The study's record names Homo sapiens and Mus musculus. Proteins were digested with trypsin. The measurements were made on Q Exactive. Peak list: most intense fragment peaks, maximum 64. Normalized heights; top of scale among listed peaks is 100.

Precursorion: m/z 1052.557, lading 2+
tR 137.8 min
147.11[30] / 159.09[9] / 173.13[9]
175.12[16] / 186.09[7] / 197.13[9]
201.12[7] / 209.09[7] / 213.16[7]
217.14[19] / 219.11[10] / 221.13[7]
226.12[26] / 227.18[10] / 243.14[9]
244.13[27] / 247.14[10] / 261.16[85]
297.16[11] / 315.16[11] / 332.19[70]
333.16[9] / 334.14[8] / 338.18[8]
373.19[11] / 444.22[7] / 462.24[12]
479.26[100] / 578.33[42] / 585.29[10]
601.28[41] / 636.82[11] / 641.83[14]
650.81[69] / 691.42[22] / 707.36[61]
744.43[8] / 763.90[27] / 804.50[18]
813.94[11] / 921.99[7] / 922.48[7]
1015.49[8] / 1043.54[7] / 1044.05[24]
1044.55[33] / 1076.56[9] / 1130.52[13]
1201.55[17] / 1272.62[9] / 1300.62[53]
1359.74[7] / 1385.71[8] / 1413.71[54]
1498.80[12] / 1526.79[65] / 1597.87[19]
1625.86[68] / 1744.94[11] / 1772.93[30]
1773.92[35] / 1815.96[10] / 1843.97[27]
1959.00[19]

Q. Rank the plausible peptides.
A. MLQEDELRDAVLLVFANK
Posterior probability: 0.99

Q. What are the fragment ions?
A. {"147.11": "y_1", "261.16": "y_2", "332.19": "y_3", "479.26": "y_4", "578.33": "y_5", "691.42": "y_6", "804.50": "y_7", "744.43": "y_13^2", "373.19": "b_3", "1015.49": "b_8", "1130.52": "b_9", "1201.55": "b_10", "601.28": "b_10^2", "1300.62": "b_11", "650.81": "b_11^2", "1413.71": "b_12", "707.36": "b_12^2", "1526.79": "b_13", "763.90": "b_13^2", "1625.86": "b_14", "1772.93": "b_15", "1843.97": "b_16", "922.48": "b_16^2", "243.14": "y_2-18", "244.13": "y_2-17", "315.16": "y_3-17", "462.24": "y_4-17", "217.14": "a_2", "1272.62": "a_11", "1385.71": "a_12", "1498.80": "a_13", "1597.87": "a_14", "1744.94": "a_15", "1815.96": "a_16", "1044.05": "prec-17^2", "186.09": "int. AN", "213.16": "int. VL", "219.11": "int. FA", "227.18": "int. LL", "247.14": "int. VF", "333.16": "int. FAN", "1044.55": "prec-17^2 iso1", "1773.92": "b_15 iso1"}

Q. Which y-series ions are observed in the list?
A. y1, y2, y3, y4, y5, y6, y7 and y13.